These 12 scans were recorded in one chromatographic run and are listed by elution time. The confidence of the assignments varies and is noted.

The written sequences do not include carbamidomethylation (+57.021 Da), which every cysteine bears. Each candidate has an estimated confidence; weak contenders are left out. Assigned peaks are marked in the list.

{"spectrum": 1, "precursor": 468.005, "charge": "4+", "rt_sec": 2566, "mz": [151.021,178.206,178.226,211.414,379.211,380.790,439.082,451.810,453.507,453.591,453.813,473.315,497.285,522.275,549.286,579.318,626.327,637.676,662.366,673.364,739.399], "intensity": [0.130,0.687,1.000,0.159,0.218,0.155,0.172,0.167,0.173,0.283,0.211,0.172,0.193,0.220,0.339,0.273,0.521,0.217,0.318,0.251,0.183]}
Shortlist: unassigned

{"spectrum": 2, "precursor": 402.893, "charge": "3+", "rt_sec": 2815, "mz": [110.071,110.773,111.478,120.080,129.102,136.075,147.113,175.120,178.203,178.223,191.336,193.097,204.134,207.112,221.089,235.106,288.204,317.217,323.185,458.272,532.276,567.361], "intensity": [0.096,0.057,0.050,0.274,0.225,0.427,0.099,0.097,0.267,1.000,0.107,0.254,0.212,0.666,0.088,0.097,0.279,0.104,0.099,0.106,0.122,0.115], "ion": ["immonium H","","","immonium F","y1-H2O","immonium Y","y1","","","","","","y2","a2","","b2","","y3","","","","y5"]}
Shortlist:
1. SFYK[+114.0429]HILGK | 0.85
2. another sequence or form | 0.15
Formula: C57H87N15O14
Matched intensity: 48%
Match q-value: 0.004
Source protein: E3 ubiquitin-protein ligase HUWE1 (HUWE1, Q7Z6Z7)
Stretches of unproven order: S1-F2, Y3-K4, H5-I6

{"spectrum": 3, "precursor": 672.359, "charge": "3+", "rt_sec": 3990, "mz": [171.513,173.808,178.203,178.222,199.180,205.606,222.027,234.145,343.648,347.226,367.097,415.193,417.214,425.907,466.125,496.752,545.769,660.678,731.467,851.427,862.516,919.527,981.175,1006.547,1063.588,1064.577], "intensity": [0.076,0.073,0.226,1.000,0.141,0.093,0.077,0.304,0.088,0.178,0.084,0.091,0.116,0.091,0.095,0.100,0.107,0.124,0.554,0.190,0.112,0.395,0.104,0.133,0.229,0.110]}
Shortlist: no peptide assigned

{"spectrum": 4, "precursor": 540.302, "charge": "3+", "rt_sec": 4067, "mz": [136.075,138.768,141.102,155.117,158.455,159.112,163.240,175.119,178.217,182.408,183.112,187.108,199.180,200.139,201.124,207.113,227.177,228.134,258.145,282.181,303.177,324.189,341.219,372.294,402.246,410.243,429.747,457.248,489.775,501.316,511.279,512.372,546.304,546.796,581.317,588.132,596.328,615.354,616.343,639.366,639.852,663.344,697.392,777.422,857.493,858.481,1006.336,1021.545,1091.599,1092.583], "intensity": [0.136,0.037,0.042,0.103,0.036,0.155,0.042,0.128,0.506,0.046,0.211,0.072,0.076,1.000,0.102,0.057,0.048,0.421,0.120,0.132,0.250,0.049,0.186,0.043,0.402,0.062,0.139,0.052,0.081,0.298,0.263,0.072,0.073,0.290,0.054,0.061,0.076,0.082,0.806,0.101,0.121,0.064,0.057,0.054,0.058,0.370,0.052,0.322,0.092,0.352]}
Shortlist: none found

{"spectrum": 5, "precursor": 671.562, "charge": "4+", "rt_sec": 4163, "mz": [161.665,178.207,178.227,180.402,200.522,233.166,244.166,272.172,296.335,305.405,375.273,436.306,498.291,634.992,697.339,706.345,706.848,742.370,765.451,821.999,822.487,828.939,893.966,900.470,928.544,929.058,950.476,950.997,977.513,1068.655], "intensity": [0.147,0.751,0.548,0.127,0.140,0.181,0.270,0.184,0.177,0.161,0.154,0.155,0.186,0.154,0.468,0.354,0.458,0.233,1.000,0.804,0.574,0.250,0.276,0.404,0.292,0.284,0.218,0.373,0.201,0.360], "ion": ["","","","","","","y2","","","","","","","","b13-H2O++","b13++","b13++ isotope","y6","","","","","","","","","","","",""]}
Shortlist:
1. ATFHTPFSHLGQSPEGCSSYTFPK | 0.60
2. another sequence or form | 0.40

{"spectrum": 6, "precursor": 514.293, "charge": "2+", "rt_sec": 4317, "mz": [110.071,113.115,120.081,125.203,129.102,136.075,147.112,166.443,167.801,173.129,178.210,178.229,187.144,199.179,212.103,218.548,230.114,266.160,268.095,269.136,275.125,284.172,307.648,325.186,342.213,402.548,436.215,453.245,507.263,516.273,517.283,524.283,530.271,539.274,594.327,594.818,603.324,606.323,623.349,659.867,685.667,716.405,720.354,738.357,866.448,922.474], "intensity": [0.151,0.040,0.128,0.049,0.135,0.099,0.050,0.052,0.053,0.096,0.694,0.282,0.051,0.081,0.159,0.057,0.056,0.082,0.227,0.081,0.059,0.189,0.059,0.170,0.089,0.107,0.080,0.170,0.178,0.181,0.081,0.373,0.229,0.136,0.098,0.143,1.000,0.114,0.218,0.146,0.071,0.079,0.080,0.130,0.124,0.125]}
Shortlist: no reliable match

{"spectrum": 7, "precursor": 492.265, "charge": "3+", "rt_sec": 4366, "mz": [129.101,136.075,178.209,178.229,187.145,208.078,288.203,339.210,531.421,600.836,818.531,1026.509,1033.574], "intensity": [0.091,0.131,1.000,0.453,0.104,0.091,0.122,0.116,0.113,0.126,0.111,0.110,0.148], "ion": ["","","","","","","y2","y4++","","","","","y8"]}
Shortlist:
1. GTPWEGGLFK[+114.0429]LR | 0.75
2. another sequence or form | 0.25

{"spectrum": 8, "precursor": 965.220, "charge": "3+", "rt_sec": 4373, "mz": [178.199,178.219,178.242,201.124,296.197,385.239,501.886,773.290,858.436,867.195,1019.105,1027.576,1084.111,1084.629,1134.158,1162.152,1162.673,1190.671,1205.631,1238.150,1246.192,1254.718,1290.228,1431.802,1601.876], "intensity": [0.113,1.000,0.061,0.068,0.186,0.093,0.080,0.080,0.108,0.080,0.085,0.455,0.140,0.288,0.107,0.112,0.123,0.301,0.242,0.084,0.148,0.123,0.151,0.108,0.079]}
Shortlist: unknown

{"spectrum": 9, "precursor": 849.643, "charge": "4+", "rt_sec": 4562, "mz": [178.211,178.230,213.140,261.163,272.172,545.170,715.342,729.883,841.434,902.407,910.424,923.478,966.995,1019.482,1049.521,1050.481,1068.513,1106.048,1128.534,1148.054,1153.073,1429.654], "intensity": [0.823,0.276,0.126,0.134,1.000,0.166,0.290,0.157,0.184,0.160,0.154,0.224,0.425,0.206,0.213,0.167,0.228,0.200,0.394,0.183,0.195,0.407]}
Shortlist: no confident match

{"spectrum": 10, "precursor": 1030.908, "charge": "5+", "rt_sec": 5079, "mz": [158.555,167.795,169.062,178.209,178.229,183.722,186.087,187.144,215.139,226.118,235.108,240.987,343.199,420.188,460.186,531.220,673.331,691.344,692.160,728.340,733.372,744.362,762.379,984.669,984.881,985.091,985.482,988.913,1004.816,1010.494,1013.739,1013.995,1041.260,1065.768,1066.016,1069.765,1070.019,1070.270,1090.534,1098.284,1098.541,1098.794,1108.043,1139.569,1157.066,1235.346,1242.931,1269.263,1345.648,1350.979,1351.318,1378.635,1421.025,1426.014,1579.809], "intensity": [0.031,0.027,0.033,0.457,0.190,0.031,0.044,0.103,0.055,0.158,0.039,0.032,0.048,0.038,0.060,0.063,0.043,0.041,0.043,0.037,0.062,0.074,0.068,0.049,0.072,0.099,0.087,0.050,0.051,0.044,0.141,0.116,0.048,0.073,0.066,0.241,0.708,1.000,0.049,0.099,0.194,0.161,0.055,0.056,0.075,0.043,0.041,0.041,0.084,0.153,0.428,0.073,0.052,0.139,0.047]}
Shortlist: unknown

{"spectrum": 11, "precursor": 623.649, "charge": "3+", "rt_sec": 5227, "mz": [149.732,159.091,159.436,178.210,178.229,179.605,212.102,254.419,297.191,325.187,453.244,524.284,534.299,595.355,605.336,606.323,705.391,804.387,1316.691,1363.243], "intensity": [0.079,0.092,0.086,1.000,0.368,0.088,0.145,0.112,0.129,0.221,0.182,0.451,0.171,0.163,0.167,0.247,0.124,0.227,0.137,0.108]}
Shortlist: unassigned

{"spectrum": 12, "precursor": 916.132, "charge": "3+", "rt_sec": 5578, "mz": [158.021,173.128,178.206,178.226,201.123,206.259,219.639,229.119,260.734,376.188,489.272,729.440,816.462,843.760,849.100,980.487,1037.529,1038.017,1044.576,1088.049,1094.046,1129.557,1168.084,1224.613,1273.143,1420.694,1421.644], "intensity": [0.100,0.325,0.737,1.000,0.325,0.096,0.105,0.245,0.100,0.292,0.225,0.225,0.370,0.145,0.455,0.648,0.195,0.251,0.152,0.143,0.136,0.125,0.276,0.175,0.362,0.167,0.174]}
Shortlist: unknown

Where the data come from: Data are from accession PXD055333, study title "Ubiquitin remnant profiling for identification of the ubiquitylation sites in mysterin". The biological source of the sample is Homo sapiens. The sample: strain: HEK293T; material: cells; genotype: mysterin ATPase mutant (K2426A/K2775A) overexpression; extract: K-ε-GG ubiquitin remnant peptide enrichment. Cleaved with trypsin. Peptides were fragmented with HCD and the spectra were recorded on Orbitrap Fusion Lumos.